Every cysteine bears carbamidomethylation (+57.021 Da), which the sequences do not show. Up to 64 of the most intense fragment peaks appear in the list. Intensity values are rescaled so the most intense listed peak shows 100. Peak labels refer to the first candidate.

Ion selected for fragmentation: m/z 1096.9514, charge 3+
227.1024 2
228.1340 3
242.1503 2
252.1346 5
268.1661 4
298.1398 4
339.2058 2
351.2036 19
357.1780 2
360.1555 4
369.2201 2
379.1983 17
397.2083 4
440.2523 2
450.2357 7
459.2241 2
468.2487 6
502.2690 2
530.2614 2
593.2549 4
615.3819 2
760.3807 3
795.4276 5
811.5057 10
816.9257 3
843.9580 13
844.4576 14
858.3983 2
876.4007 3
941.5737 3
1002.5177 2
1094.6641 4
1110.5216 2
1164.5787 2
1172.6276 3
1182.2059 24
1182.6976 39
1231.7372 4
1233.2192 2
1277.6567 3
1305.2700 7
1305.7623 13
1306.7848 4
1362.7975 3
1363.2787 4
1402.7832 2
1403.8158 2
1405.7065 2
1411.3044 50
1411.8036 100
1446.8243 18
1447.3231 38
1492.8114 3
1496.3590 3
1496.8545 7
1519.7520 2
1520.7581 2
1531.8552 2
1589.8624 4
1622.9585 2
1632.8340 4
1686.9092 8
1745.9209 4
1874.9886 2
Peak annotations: 941.57 y9 | 1622.96 y16 | 1182.21 y22²⁺ | 1231.74 y23²⁺ +V | 1305.27 y24²⁺ +F | 1362.80 y25²⁺ +D | 1411.30 y26²⁺ +P | 1446.82 y27²⁺ +A | 1496.36 y28²⁺ +V | 1531.86 y29²⁺ +A | 227.10 b2 +EP | 298.14 b3 +A | 397.21 b4 +V | 468.25 b5 +A | 1402.78 y26-NH3²⁺ | 379.20 b4-H2O | 450.24 b5-H2O | 1492.81 b14-H2O | 1745.92 b16-H2O | 440.25 a5 | 242.15 int. AVA | 268.17 int. PAV | 339.21 int. PAVA | 357.18 int. GEAV | 360.16 int. PDF | 459.22 int. PDFV | 1182.70 y22²⁺ 13C | 1305.76 y24²⁺ 13C | 1411.80 y26²⁺ 13C | 1447.32 y27²⁺ 13C | 1496.85 y28²⁺ 13C
Peptide candidates:
#1 EPAVAPDFVPFVQLRPLSALAEAGEAVLLLR (90%)
Modified residues: none
Precursor error: +1.3 ppm
Protein match: Uncharacterized protein KIAA2013 (KIAA2013, Q8IYS2)

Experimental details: Taxonomy: Homo sapiens. Experimental condition: material: anti-Flag immunoprecipitate from whole-cell lysate; extract: Flag affinity pull-down, SDS-PAGE gel bands. Digested with trypsin. Mass spectrometer Q Exactive HF, fragmentation HCD.